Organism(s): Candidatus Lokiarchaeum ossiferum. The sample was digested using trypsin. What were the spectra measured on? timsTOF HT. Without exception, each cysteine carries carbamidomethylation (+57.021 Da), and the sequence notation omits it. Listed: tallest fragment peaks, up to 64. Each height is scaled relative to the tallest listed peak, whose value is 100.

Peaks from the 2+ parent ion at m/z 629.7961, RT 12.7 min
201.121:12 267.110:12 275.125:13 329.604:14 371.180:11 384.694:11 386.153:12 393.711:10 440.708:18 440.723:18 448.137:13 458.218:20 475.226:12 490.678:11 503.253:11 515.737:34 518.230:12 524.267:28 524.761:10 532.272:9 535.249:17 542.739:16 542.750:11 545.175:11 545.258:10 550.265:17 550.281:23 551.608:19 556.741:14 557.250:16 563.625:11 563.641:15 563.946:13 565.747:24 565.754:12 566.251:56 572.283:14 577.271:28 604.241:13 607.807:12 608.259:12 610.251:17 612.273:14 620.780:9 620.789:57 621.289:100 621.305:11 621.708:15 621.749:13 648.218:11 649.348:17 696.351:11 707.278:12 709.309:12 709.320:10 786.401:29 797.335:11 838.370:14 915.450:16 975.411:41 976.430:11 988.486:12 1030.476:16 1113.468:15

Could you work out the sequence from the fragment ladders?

The precursor at m/z 629.7961, charge 2+, has a neutral mass of 1257.578 Da.

y series, read from the C-terminus, beginning at water plus a proton (19.018):
y 550.281: +531.263 = an open gap
y 649.348: +99.067 = V
y 786.401: +137.053 = H
y 915.450: +129.049 = E
y 1030.476: +115.026 = D
What is left from the last y ion to MH+: 228.11 = a gap consistent with D + L/I, or E + V, or M + P

b-ion series, N-terminus onward, starting at 1.007 (a proton):
b 610.251: +609.244 = an open gap
b 709.320: +99.069 = V
b 838.370: +129.050 = E
b 975.411: +137.041 = H
Mass difference, last b ion to MH+ minus H2O: 265.16 = a gap consistent with H + K

These steps get as far as {228.11}DEHVEH{265.16}, leaving the gaps open.

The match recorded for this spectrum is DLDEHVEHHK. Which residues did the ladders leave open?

228.11 Da is DL, whose residues add up to 228.111.
265.16 Da is HK, whose residues add up to 265.154.
The peptide's calculated mass is 1257.574 Da.

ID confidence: 99%
Ion assignments: a2 (201.12), internal EH (267.11), internal HH (275.13), y6-18^2 (384.69), y6^2 (393.71), y7^2 (458.22), y8^2 (515.74), y4-18 (532.27), y4 (550.28), b9^2 (556.74), y9^2 (572.28), b5 (610.25), prec-18^2 (620.79), prec-17^2 (621.29), y5 (649.35), b6 (709.32), y6 (786.40), b7 (838.37), y7 (915.45), b8 (975.41), y8 (1030.48)